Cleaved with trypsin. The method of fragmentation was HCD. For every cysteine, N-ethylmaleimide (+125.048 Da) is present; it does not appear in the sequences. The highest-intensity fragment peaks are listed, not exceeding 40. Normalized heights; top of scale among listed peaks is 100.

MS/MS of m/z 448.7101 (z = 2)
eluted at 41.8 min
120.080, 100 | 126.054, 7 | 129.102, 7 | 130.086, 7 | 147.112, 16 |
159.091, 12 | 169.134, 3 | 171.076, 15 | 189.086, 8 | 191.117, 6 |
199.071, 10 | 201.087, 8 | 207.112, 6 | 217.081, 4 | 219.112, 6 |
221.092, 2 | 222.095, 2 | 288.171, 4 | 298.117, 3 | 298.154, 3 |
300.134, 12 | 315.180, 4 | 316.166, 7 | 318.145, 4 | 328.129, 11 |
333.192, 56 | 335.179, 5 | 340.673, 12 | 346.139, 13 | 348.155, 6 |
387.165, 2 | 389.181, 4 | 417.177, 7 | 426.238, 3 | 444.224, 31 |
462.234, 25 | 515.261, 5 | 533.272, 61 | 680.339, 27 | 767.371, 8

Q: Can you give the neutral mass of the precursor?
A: Subtract 1.00728 from the m/z and multiply the result by 2: 895.406 Da.

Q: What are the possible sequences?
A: ESFAEWK (firm, 99%)

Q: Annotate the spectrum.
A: Imm-F = 120.080, y4 = 533.272, y2 = 333.192, y3-H2O = 444.224, y5 = 680.339, y3 = 462.234, y1 = 147.112, b3-H2O = 346.139, y5(2+) = 340.673, Imm-W = 159.091, b2-H2O = 199.071, y6 = 767.371, internal-AE = 201.087, a2 = 189.086, y1-H2O = 129.102, y2-NH3 = 316.166, y1-NH3 = 130.086, b4-H2O = 417.177, internal-FA-CO = 191.117, internal-FA = 219.112, internal-FAE = 348.155, y4-H2O = 515.261, y2-H2O = 315.180, b2 = 217.081, internal-AEW = 387.165

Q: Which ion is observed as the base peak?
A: What appears at m/z 120.080 is Imm-F, namely the immonium ion of phenylalanine.

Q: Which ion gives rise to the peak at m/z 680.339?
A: The ion at m/z 680.339 is y5, corresponding to the last 5 residues (FAEWK), charge 1+.

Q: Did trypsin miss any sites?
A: No missed cleavages.